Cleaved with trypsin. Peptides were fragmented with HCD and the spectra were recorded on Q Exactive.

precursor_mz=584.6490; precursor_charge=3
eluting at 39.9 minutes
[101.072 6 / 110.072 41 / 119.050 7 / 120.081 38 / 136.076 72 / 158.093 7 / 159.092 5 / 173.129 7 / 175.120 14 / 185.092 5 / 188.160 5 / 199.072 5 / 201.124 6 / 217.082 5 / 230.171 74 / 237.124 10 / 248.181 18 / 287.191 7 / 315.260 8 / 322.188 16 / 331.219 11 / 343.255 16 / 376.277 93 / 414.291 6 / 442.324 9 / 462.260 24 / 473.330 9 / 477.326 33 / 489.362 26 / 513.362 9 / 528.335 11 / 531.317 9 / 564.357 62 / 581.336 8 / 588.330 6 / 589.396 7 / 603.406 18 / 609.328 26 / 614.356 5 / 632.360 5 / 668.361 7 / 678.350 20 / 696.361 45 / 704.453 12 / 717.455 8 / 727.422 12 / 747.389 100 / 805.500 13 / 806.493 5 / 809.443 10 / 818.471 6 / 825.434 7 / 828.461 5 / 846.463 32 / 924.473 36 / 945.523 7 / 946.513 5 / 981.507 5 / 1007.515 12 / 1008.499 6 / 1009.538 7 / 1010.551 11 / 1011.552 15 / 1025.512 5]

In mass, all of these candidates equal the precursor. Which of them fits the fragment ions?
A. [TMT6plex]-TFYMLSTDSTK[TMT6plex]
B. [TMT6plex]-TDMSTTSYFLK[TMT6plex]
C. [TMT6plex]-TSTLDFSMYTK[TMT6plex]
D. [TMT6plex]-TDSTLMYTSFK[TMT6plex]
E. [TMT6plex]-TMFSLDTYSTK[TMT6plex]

The answer is E. Matched b and y ions: 4 for A, 4 for B, 4 for C, 2 for D and 12 for E.

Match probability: 99%
Explained peaks: 376.277 (y1), 230.171 (whole tag), 136.076 (Imm-Y), 564.357 (y3), 696.361 (b4), 120.081 (Imm-F), 924.473 (b6), 477.326 (y2), 609.328 (b3), 462.260 (b2), 678.350 (b4-H2O), 1007.515 (b7-H2O), 727.422 (y4), 331.219 (b1), 809.443 (b5), 581.336 (a3), 668.361 (a4), 173.129 (int SL-CO), 201.124 (int SL), 217.082 (int DT), 1025.512 (b7), 828.461 (y5), 199.072 (int DT-H2O)